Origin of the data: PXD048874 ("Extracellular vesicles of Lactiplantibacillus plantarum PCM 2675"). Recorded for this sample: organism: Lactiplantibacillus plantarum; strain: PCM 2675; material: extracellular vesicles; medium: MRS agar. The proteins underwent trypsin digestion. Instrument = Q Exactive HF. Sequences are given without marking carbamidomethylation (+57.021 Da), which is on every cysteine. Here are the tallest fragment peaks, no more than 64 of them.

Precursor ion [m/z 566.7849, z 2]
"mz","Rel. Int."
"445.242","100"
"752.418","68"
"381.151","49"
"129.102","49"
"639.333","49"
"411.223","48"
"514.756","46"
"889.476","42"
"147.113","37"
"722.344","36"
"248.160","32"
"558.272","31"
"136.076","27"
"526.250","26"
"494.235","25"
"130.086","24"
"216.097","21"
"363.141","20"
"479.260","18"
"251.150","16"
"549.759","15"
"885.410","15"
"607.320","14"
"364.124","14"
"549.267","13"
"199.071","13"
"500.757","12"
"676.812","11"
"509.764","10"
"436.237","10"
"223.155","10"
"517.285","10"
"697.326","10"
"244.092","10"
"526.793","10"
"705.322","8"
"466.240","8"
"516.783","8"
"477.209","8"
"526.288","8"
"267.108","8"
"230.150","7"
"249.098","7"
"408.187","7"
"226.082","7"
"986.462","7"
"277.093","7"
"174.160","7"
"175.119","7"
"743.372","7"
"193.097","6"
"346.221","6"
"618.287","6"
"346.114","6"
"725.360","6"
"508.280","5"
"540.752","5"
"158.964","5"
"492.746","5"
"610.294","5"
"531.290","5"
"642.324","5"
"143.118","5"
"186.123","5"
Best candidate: NEHLIDYTK
Assignment confidence: high, 99%
Modified residues: none
Elemental formula: C50H77N13O17
Mass error: -0.7 ppm
Cleavages seen: 8 of 8
Observed mass: 1131.555 Da
Order not shown by the fragments: none
Interpreted peaks: 147.113 -> y1 | 248.160 -> y2 | 411.223 -> y3 | 526.250 -> y4 | 639.333 -> y5 | 752.418 -> y6 | 889.476 -> y7 | 445.242 -> y7++ | 509.764 -> y8++ | 244.092 -> b2 | 381.151 -> b3 | 494.235 -> b4 | 607.320 -> b5 | 722.344 -> b6 | 885.410 -> b7 | 986.462 -> b8 | 129.102 -> y1-H2O | 130.086 -> y1-NH3 | 230.150 -> y2-H2O | 436.237 -> y7-H2O++ | 500.757 -> y8-H2O++ | 226.082 -> b2-H2O | 363.141 -> b3-H2O | 364.124 -> b3-NH3 | 477.209 -> b4-NH3 | 705.322 -> b6-NH3 | 216.097 -> a2 | 466.240 -> a4 | 558.272 -> precursor-NH3++ | 223.155 -> int HL-CO | 249.098 -> int EH-H2O | 251.150 -> int HL | 267.108 -> int EH | 479.260 -> int HLID | 136.076 -> Imm-Y